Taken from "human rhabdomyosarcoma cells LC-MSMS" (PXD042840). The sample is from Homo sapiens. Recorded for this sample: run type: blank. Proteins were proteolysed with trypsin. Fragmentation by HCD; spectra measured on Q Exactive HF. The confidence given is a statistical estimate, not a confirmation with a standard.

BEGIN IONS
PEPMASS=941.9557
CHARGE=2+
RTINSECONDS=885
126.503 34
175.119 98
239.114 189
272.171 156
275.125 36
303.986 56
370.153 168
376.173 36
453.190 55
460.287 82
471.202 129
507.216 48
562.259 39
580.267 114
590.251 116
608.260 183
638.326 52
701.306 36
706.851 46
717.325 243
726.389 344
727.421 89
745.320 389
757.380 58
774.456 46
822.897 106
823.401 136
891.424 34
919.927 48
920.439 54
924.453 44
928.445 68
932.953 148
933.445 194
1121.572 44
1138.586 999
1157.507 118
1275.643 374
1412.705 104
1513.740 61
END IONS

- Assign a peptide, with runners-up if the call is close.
  #1 THMTHHPISDHEATLR [confident]

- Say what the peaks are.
  175.119 (y1), 239.114 (b2), 275.125 (HH internal), 370.153 (b3), 376.173 (THH internal), 453.190 (b4-H2O), 460.287 (y4), 471.202 (b4), 507.216 (HMTH internal), 580.267 (a5), 590.251 (b5-H2O), 608.260 (b5), 638.326 (y11 2+), 706.851 (y12 2+), 717.325 (a6), 726.389 (y6), 745.320 (b6), 757.380 (y13 2+), 822.897 (y14 2+), 823.401 (y7-H2O), 891.424 (y15 2+), 928.445 (y8), 932.953 (p-H2O 2+), 933.445 (p-NH3 2+), 1138.586 (y10), 1157.507 (b10), 1275.643 (y11), 1412.705 (y12), 1513.740 (y13)

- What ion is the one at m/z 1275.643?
  m/z 1275.643 is y11: the last 11 residues (HPISDHEATLR), charge 1+.

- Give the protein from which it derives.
  HLA class I histocompatibility antigen, A alpha chain (HLA-A, P04439), residues 211 to 226; it is shared, with other genes numbering 1.

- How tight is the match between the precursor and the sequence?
  The calculated m/z equals 941.9525; accordingly, the error equals +3.4 ppm.

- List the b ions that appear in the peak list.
  b2, b3, b4, b5, b6 and b10.